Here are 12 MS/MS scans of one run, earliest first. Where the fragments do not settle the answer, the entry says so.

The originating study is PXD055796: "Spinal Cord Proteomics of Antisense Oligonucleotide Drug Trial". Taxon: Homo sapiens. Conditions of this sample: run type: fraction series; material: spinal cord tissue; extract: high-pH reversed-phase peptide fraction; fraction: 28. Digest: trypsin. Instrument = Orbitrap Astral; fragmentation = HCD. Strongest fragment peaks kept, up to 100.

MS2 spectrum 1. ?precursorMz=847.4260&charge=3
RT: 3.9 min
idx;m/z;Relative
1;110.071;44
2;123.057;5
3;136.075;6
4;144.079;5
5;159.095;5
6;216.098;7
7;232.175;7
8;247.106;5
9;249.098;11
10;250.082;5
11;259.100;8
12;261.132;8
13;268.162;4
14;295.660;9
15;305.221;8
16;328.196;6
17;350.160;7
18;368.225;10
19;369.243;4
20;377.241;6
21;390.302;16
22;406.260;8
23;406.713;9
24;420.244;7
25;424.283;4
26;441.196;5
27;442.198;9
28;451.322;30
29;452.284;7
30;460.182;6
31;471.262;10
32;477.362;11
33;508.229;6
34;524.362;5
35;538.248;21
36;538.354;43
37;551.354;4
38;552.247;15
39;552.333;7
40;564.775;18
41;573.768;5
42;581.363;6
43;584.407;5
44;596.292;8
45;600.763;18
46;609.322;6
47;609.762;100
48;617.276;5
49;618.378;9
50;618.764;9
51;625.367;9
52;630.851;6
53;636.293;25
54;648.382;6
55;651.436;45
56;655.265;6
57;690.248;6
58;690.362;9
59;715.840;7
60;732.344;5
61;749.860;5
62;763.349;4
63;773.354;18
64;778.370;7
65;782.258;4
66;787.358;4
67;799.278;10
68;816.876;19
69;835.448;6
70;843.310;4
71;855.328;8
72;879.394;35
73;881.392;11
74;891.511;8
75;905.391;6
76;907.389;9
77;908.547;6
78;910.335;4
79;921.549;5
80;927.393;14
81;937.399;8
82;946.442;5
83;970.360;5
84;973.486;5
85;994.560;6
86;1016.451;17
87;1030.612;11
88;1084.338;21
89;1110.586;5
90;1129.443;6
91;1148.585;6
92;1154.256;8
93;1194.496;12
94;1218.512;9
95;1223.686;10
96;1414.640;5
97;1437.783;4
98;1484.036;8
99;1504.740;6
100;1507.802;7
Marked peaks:
451.322  y1
538.354  y2
651.436  y3
908.547  y5
1110.586  y7
1223.686  y8
1437.783  y10
420.244  b1
879.394  b5
1016.451  b6
552.247  b7++
1218.512  b8
609.762  b8++
715.840  b10++
773.354  b11++
816.876  b12++
891.511  y5-NH3
1507.802  y11-NH3
732.344  b4-H2O
600.763  b8-H2O++
216.098  int(SQ)
110.071  imm. H
Match: (tmtpro)-DESNEHSDVIDSQELSK(tmtpro) (confidence 99%)
Modifications: a TMTpro tag on the N-terminus and a TMTpro tag on K17
Molecular formula: C93[13C]14H172N24[15N]4O42
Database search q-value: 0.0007
Residues whose order the peaks leave open: E2-E5, Q13-E14

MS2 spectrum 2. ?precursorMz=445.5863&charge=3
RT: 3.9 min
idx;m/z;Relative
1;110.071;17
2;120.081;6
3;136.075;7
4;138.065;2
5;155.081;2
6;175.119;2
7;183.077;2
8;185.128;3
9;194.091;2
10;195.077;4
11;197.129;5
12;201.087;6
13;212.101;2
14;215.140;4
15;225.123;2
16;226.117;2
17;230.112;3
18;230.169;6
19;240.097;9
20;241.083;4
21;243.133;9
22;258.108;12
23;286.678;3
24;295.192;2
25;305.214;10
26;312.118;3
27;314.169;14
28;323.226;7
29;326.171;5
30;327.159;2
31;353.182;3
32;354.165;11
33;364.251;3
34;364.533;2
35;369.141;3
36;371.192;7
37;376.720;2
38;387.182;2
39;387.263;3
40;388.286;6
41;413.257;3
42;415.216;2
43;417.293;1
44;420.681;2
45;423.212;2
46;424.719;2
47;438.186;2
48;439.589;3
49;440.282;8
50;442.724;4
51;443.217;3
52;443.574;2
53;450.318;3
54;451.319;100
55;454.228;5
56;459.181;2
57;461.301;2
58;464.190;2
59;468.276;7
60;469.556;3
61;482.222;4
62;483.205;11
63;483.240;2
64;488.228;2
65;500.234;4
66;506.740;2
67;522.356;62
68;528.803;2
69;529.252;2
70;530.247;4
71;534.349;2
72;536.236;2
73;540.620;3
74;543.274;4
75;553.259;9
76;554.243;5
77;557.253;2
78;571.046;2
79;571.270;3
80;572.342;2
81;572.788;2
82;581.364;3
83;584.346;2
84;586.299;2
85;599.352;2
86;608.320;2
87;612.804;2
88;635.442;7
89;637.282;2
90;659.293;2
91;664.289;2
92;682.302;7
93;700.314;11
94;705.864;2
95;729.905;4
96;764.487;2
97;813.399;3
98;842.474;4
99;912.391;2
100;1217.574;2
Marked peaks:
451.319  y1
522.356  y2
635.442  y3
764.487  y4
258.108  b2
371.192  b3
500.234  b4
571.270  b5
700.314  b6
813.399  b7
240.097  b2-H2O
241.083  b2-NH3
353.182  b3-H2O
354.165  b3-NH3
482.222  b4-H2O
483.205  b4-NH3
553.259  b5-H2O
554.243  b5-NH3
682.302  b6-H2O
230.112  a2
543.274  a5
183.077  int(EA-H2O)
185.128  int(LA)
201.087  int(EA)
215.140  int(EL-CO)
225.123  int(EL-H2O)
243.133  int(EL)
314.169  int(LEA)
305.214  cleaved tag
Match: QELEAELAK(tmtpro) (confidence 99%)
Modifications: a TMTpro tag on K9
Molecular formula: C52[13C]7H100N12[15N]2O20
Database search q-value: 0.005
Residues whose order the peaks leave open: Q1-E2

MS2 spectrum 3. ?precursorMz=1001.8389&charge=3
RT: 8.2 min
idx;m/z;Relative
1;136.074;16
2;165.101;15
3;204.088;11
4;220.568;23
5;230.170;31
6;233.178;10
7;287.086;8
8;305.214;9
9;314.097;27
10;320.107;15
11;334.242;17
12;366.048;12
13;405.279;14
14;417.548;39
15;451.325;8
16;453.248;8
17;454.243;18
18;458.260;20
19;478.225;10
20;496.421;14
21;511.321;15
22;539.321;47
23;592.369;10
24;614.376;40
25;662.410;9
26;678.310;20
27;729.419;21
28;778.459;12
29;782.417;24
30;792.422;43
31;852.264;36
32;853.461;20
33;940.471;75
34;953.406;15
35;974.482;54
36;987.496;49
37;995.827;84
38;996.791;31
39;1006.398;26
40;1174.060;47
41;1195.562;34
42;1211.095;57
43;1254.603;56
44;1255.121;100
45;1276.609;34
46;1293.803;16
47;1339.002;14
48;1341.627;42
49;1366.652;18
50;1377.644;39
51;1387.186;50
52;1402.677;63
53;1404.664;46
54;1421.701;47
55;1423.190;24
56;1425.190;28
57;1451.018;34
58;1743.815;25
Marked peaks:
451.325  y1
614.376  y2
729.419  y3
539.321  b2
782.417  b4
853.461  b5
1421.701  b10
1276.609  b21++
511.321  a2
995.827  precursor-NH3+++
136.074  imm. Y
Match: (tmtpro)-FSWGAEGQ(deam)RPGFGYGGRASDYK(tmtpro) with an M+1 precursor (confidence 65%); else anything else (confidence 35%)

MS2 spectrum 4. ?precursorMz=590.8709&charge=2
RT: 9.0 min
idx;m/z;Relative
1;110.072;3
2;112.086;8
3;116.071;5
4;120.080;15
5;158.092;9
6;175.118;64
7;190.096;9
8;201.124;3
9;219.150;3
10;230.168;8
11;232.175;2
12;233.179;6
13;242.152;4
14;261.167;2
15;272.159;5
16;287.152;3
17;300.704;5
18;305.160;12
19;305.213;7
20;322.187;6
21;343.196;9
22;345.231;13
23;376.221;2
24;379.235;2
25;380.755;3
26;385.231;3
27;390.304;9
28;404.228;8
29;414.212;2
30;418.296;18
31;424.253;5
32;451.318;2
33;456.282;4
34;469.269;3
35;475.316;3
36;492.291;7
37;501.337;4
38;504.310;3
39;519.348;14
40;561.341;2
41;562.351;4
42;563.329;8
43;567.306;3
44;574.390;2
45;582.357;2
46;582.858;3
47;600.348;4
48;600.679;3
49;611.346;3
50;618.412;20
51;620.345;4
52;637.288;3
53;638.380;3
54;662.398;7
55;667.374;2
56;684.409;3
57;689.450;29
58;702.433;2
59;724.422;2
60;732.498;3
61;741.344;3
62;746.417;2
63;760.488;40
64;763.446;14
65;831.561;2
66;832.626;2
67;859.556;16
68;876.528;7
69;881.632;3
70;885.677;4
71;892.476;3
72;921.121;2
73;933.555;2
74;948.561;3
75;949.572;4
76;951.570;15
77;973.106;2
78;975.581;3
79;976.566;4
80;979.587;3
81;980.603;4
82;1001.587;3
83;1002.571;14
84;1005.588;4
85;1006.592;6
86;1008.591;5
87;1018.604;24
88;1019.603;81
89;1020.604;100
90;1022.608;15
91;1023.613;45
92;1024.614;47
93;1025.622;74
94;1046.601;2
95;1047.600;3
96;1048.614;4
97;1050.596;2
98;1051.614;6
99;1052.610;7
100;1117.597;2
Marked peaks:
175.118  y1
322.187  y2
492.291  y4
563.329  y5
662.398  y6
763.446  y7
418.296  b1
519.348  b2
618.412  b3
689.450  b4
760.488  b5
859.556  b6
158.092  y1-NH3
305.160  y2-NH3
404.228  y3-NH3
746.417  y7-NH3
501.337  b2-H2O
390.304  a1
831.561  a6
582.357  precursor-NH3++
242.152  int(VAA)
272.159  int(TVA)
343.196  int(TVAA)
112.086  imm. R-NH3
120.080  imm. F
305.213  cleaved tag
582.858  precursor-NH3++ M+1
Match: (tmtpro)-LTVAAVFR (confidence 99%)
Modifications: a TMTpro tag on the N-terminus
Molecular formula: C49[13C]7H94N12[15N]2O13
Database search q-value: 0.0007
Residues whose order the peaks leave open: none

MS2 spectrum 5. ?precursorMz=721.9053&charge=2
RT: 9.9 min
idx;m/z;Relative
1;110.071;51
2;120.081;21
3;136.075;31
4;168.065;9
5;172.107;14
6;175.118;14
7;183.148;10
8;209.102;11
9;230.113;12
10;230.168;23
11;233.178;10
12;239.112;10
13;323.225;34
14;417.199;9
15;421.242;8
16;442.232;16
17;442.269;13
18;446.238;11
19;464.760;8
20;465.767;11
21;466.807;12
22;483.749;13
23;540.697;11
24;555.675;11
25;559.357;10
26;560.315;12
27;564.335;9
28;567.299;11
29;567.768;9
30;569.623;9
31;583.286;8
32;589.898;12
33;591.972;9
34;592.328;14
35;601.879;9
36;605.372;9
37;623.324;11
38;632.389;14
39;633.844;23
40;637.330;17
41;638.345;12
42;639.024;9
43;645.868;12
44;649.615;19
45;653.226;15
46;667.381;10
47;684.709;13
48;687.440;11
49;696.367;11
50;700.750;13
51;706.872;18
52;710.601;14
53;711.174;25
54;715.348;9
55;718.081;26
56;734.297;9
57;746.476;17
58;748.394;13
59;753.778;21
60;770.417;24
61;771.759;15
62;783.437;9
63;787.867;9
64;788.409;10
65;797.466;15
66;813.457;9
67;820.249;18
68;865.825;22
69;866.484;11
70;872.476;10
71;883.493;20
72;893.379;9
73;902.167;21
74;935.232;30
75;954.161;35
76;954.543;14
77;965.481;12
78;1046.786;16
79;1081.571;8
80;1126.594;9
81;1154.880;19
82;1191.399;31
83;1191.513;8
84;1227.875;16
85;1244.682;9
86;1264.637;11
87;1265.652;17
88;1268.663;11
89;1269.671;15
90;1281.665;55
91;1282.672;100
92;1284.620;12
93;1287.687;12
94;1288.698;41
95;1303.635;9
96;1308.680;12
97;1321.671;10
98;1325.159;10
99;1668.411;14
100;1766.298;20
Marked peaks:
175.118  y1
560.315  y6
1081.571  y11
770.417  b5
883.493  b6
954.543  b7
120.081  imm. F
Match: (tmtpro)-GFGFGIAISGGR (confidence 60%); else anything else (confidence 40%)

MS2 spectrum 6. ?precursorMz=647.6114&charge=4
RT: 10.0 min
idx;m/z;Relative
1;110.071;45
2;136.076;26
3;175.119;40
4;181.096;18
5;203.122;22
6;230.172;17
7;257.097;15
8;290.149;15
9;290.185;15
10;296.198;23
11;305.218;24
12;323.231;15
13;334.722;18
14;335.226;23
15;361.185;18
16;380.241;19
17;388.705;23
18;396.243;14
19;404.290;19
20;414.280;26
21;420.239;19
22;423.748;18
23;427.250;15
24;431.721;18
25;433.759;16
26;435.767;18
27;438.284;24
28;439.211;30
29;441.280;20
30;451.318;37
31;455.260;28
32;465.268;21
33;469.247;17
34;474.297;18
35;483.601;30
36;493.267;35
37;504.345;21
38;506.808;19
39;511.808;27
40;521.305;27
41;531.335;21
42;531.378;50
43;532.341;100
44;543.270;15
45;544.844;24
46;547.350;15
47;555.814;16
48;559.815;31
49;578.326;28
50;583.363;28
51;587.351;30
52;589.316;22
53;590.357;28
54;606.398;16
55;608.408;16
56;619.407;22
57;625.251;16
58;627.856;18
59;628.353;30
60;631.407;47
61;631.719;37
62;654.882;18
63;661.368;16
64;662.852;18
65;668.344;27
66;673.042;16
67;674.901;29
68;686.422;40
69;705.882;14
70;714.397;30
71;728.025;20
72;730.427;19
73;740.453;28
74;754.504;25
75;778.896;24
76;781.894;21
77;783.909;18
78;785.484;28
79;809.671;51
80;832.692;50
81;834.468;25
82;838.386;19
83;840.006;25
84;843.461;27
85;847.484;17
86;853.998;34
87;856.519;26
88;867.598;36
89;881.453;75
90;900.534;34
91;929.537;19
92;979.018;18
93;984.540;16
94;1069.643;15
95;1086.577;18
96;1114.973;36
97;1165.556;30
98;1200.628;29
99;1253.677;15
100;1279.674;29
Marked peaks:
175.119  y1
290.149  y2
361.185  y3
181.096  y3++
881.453  y7
714.397  y9++
979.018  y13++
532.341  b2
631.407  b3
853.998  b9++
705.882  y9-NH3++
504.345  a2
136.076  imm. Y
Match: (tmtpro)-NLVQC(cam)IQNK(tmtpro)PLYFADR (confidence 60%); else anything else (confidence 40%)

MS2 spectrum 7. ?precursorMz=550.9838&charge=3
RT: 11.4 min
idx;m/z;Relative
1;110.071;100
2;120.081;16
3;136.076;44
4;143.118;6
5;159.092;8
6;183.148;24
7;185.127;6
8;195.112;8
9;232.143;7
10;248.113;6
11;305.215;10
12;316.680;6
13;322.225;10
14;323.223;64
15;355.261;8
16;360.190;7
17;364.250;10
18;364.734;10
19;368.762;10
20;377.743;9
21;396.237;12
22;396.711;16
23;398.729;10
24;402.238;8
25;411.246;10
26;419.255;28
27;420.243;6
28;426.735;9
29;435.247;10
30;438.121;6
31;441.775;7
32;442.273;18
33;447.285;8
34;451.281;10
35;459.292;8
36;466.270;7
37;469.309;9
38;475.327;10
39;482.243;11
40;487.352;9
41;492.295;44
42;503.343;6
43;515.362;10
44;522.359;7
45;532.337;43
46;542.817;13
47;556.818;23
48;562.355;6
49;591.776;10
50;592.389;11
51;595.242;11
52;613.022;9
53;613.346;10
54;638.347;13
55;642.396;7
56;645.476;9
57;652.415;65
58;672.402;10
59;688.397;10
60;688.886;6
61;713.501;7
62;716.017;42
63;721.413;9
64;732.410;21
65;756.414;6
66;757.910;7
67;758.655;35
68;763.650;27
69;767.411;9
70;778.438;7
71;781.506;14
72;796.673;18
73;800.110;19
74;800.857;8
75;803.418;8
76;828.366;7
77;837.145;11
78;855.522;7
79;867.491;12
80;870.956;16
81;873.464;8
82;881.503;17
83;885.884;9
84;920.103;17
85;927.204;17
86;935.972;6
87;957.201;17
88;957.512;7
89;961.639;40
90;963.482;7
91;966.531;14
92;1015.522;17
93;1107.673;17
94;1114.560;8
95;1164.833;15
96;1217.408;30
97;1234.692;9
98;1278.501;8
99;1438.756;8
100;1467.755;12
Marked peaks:
232.143  y2
442.273  y4
652.415  y6
419.255  b1
532.337  b2
867.491  b5
778.438  b4-H2O
136.076  imm. Y
305.215  cleaved tag
Match: (tmtpro)-NLYTAMPLPIGR with an M+1 precursor (confidence 98%)
Modifications: a TMTpro tag on the N-terminus
Molecular formula: C69[13C]7H125N17[15N]2O19S
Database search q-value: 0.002
Residues whose order the peaks leave open: Y3-A5, P7-L8, P9-I10, G11-R12

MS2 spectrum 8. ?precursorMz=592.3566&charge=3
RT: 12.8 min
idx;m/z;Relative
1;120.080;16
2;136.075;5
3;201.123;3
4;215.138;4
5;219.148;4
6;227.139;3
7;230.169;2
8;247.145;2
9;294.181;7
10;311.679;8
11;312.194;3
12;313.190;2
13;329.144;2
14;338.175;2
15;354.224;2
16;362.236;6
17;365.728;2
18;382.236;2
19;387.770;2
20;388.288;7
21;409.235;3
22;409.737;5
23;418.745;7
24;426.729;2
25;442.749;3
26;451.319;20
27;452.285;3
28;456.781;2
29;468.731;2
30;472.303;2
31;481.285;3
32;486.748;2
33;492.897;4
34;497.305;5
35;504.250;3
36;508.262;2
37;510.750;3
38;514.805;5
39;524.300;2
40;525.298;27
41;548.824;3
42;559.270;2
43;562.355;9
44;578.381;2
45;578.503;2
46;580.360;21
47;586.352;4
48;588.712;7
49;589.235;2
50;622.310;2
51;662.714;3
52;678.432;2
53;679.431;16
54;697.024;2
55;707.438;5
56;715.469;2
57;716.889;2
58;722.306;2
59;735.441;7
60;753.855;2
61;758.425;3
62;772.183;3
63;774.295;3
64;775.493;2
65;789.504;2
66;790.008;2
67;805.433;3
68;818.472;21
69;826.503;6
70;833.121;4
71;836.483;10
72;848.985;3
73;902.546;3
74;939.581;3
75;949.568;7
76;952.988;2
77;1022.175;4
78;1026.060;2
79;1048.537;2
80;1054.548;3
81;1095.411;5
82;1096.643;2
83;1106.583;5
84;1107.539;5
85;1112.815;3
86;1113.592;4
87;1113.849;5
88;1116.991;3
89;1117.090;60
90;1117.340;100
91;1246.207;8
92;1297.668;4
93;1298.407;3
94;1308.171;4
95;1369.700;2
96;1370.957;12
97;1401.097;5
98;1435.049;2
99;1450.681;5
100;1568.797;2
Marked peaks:
451.319  y1
580.360  y2
679.431  y3
826.503  y4
939.581  y5
362.236  b1
525.298  b2
735.441  b4
836.483  b5
949.568  b6
1096.643  b7
562.355  y2-H2O
818.472  b5-H2O
497.305  a2
707.438  a4
586.352  precursor-H2O+++
294.181  int(PIT-H2O)
312.194  int(PIT)
120.080  imm. F
136.075  imm. Y
Match: (tmtpro)-GYPITLFVEK(tmtpro) (confidence 99%)
Modifications: a TMTpro tag on the N-terminus and a TMTpro tag on K10
Molecular formula: C73[13C]14H137N13[15N]4O21
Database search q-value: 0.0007
Residues whose order the peaks leave open: P3-I4

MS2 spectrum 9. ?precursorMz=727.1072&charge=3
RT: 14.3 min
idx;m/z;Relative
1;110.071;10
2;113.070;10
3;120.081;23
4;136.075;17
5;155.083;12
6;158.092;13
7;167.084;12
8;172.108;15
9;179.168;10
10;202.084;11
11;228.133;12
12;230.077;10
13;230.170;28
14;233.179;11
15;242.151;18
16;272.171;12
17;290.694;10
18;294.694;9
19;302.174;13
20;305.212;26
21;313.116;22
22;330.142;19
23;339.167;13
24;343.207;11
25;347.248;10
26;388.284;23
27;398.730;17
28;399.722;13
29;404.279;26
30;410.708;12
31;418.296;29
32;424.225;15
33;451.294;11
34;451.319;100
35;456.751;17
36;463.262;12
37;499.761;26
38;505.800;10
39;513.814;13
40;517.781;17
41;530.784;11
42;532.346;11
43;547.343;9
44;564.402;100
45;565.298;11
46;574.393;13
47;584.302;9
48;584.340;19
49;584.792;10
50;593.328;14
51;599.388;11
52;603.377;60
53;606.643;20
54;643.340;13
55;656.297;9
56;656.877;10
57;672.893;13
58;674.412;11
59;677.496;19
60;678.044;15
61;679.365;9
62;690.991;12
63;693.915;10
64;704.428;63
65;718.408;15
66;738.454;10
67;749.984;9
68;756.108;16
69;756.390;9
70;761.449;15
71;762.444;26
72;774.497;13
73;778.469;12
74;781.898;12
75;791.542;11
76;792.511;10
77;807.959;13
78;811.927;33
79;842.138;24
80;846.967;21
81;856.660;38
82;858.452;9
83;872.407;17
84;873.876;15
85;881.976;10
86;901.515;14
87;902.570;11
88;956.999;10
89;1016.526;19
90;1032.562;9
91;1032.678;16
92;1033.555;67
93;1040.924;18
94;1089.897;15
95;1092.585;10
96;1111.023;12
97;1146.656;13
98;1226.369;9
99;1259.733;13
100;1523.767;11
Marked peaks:
451.319  y1
564.402  y2
677.496  y3
792.511  y4
418.296  b1
532.346  b2
603.377  b3
704.428  b4
761.449  b5
1032.562  b7
693.915  b10++
807.959  b12++
305.212  cleaved tag
Match: (tmtpro)-LNATGRDLLQN(deam)LLK(tmtpro) with an M+1 precursor (confidence 45%); else (tmtpro)-LN(deam)ATGRDLLQNLLK(tmtpro) with an M+1 precursor (confidence 30%); else (tmtpro)-LNATGRDLLQ(deam)NLLK(tmtpro) with an M+1 precursor (confidence 10%)

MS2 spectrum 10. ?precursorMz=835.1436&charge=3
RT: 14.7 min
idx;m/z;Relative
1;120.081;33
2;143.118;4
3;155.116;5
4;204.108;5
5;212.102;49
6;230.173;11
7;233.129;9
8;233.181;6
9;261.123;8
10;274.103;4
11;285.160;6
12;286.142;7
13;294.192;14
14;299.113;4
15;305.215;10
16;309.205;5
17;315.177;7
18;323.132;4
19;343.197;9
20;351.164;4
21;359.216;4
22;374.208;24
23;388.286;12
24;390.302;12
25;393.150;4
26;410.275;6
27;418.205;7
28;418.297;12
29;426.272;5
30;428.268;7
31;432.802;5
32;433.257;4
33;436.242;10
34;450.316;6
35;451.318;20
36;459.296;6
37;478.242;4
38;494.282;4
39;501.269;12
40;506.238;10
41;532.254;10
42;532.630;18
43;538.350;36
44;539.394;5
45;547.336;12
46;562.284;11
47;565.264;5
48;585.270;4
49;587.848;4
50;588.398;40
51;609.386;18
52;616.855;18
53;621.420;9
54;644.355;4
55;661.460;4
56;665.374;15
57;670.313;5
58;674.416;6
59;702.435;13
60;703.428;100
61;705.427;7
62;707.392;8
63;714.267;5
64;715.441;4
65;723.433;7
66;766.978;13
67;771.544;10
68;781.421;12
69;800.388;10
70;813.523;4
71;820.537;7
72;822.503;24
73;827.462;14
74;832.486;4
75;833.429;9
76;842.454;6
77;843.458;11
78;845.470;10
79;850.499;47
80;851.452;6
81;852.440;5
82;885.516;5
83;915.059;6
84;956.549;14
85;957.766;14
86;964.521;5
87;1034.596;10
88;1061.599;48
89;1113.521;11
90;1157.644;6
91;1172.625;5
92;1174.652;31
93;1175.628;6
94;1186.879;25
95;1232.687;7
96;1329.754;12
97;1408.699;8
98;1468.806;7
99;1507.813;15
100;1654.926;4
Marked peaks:
451.318  y1
843.458  y5
956.549  y6
1232.687  y8
616.855  y8++
1329.754  y9
665.374  y9++
827.462  y12++
418.297  b1
588.398  b3
703.428  b4
850.499  b5
1061.599  b7
832.486  b5-H2O
1157.644  b8-NH3
390.302  a1
822.503  a5
374.208  int(LPY)
393.150  int(DGT(-h2o)H)
120.081  imm. F
305.215  cleaved tag
Match: (tmtpro)-LGLDFPNLPYLIDGT(-h2o)HK(tmtpro) (confidence 60%); else (tmtpro)-LGLDFPNLPYLID(-h2o)GTHK(tmtpro) (confidence 30%)
Positional isomers that this scan does not fully resolve.

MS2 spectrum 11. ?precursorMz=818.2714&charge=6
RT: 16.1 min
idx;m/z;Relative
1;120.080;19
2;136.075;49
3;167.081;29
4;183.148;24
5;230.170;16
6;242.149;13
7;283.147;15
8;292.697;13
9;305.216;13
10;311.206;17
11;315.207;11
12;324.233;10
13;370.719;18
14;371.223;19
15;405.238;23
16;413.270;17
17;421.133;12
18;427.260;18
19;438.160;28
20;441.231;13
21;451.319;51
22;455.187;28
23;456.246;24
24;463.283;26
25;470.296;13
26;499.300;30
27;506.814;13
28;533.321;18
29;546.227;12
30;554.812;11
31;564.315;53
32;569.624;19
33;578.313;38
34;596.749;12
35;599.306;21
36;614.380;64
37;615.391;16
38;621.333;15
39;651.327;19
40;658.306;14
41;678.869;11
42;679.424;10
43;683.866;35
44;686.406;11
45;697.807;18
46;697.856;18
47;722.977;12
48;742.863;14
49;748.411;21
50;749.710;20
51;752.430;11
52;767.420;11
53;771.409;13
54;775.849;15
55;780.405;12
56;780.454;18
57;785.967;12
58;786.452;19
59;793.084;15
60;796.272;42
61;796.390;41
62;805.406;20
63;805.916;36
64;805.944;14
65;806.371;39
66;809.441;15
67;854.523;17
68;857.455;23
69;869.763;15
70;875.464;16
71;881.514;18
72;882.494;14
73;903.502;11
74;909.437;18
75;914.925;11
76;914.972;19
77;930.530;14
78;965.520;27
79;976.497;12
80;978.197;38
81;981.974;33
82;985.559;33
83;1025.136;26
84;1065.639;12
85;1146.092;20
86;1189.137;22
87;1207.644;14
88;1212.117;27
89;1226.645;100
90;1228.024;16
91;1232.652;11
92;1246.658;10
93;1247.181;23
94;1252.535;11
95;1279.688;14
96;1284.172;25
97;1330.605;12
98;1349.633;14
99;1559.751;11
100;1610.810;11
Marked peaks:
451.319  y1
614.380  y2
499.300  b2
370.719  b4++
427.260  b5++
578.313  b8++
683.866  b10++
805.406  b12++
1189.137  b20++
796.390  b12-H2O++
136.075  imm. Y
305.216  cleaved tag
371.223  b4++ M+1
Match: (tmtpro)-GHLQIAAC(cam)PNQDPLQGTTGLIPLLGIDVWEHAYYLQYK(tmtpro) with an M+3 precursor (confidence 60%); else anything else (confidence 40%)

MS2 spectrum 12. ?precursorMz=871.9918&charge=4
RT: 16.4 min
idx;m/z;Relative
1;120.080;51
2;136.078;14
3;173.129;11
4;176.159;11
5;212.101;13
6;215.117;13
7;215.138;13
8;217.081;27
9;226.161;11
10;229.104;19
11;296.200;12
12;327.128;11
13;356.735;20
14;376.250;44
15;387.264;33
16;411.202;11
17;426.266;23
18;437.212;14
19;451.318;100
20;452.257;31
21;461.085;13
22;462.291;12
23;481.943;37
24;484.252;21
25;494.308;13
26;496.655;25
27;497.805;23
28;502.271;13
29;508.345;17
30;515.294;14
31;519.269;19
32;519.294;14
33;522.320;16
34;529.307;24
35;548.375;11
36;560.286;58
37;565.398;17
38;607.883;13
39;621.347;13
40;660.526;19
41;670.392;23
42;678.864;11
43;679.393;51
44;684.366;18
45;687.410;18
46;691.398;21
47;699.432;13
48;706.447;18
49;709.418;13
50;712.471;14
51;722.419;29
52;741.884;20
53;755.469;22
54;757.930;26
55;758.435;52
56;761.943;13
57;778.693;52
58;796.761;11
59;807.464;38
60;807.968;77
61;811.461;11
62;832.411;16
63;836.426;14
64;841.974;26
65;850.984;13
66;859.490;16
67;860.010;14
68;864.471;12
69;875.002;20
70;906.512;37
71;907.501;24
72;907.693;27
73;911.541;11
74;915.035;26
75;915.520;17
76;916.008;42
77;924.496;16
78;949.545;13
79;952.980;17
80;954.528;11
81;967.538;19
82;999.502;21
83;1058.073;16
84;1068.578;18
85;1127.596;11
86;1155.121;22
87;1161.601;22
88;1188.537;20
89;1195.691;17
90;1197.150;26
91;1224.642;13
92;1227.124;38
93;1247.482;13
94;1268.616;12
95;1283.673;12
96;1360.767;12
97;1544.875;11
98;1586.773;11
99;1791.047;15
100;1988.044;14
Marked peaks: no assignments
Match: none found